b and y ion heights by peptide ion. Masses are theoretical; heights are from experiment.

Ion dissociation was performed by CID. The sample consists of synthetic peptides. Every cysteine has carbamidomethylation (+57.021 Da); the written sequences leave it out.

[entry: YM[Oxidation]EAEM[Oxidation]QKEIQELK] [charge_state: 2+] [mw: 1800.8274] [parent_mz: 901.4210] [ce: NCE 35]
260.197, 205 y2
311.106, 197 b2
389.239, 271 y3
440.149, 317 b3
444.263, 7 y7^2
508.293, 22 y8^2
511.186, 275 b4
517.298, 739 y4
522.212, 20 b8^2
581.810, 86 y9^2
586.734, 169 b9^2
630.382, 882 y5
640.228, 308 b5
643.276, 72 b10^2
646.332, 99 y10^2
681.850, 999 y11^2
707.305, 385 b11^2
746.372, 810 y12^2
759.425, 791 y6
771.826, 950 b12^2
787.264, 440 b6
819.889, 390 y13^2
828.368, 770 b13^2
887.520, 537 y7
915.322, 328 b7
1015.578, 540 y8
1043.417, 181 b8
1162.614, 798 y9
1172.460, 488 b9
1285.544, 797 b10
1291.656, 457 y10
1362.693, 545 y11
1413.603, 399 b11
1491.736, 253 y12
1542.645, 670 b12
1655.729, 183 b13
$$$$

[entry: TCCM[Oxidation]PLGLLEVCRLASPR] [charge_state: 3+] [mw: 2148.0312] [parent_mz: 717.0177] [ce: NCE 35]
262.086, 55 b2
272.166, 3 y5^2
272.172, 3 y2
350.217, 5 y6^2
359.204, 3 y3
422.116, 25 b3
430.232, 15 y7^2
430.241, 15 y4
479.766, 19 y8^2
543.325, 11 y5
544.287, 25 y9^2
569.152, 55 b4
600.830, 45 y10^2
657.372, 32 y11^2
666.204, 13 b5
685.882, 170 y12^2
699.426, 130 y6
742.424, 22 y13^2
779.288, 16 b6
790.951, 693 y14^2
803.864, 5 b13^2
836.310, 6 b7
859.457, 9 y7
860.406, 14 b14^2
864.468, 256 y15^2
895.925, 9 b15^2
939.441, 6 b16^2
944.484, 999 y16^2
949.394, 11 b8
958.525, 2 y8
1024.499, 18 y17^2
1062.478, 7 b9
1087.568, 2 y9
1191.521, 5 b10
1200.652, 1 y10
1290.589, 1 b11
1370.757, 1 y12
1450.620, 1 b12
$$$$

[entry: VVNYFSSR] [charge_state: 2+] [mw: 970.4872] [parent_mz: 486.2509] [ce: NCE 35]
175.119, 8 y1
199.144, 229 b2
262.151, 38 y2
313.187, 107 b3
330.161, 2 y5^2
349.183, 116 y3
387.182, 88 y6^2
436.717, 29 y7^2
476.250, 115 b4
496.251, 314 y4
623.319, 56 b5
659.315, 200 y5
710.351, 23 b6
773.358, 999 y6
797.383, 5 b7
872.426, 28 y7
$$$$

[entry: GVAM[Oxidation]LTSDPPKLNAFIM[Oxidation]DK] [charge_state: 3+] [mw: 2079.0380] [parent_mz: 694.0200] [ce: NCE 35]
228.134, 10 b3
262.140, 6 y2
335.167, 3 y5^2
375.170, 33 b4
409.175, 13 y3
427.707, 4 y7^2
484.250, 6 y8^2
488.254, 76 b5
522.259, 34 y4
548.297, 17 y9^2
557.284, 15 b11^2
589.301, 73 b6
596.823, 13 y10^2
613.826, 60 b12^2
645.350, 999 y11^2
669.328, 83 y5
670.848, 80 b13^2
676.333, 100 b7
702.863, 31 y12^2
706.366, 51 b14^2
740.365, 57 y6
746.379, 231 y13^2
779.900, 30 b15^2
791.360, 199 b8
796.903, 484 y14^2
836.442, 34 b16^2
853.445, 308 y15^2
854.408, 130 y7
888.413, 5 b9
926.963, 137 y16^2
967.474, 38 b18^2
967.492, 38 y8
985.466, 8 b10
1095.587, 1 y9
1113.561, 6 b11
1192.639, 1 y10
1226.645, 4 b12
1289.692, 10 y11
1411.725, 1 b14
1592.799, 1 y14
$$$$

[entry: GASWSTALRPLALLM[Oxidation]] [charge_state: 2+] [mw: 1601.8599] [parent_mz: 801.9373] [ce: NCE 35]
279.137, 161 y2
392.221, 127 y3
402.177, 22 b4
415.252, 8 y7^2
463.258, 72 y4
489.209, 29 b5
507.312, 19 y9^2
514.270, 48 b10^2
576.343, 19 y5
590.257, 40 b6
601.352, 14 y11^2
606.330, 33 b12^2
661.294, 76 b7
662.872, 245 b13^2
673.395, 469 y6
694.392, 144 y12^2
719.414, 999 b14^2
737.908, 116 y13^2
774.378, 682 b8
829.496, 304 y7
930.479, 456 b9
942.581, 215 y8
1013.618, 268 y9
1027.532, 30 b10
1114.665, 213 y10
1140.616, 166 b11
1201.697, 243 y11
1211.653, 313 b12
1324.737, 382 b13
1387.777, 8 y12
1437.821, 250 b14
1474.809, 2 y13
1545.846, 1 y14
$$$$

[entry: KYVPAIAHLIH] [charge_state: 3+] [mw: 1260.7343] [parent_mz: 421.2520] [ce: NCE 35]
156.077, 187 y1
260.156, 225 y4^2
269.161, 85 y2
280.166, 11 b5^2
292.166, 29 b2
295.674, 222 y5^2
336.708, 26 b6^2
352.216, 107 y6^2
382.245, 176 y3
387.735, 47 y7^2
391.234, 50 b3
436.261, 999 y8^2
440.756, 91 b8^2
485.795, 538 y9^2
488.287, 19 b4
497.298, 143 b9^2
519.304, 297 y4
553.840, 135 b10^2
559.324, 214 b5
567.327, 595 y10^2
590.341, 267 y5
672.408, 115 b6
703.425, 76 y6
743.445, 52 b7
774.462, 37 y7
871.515, 191 y8
880.504, 4 b8
993.588, 2 b9
$$$$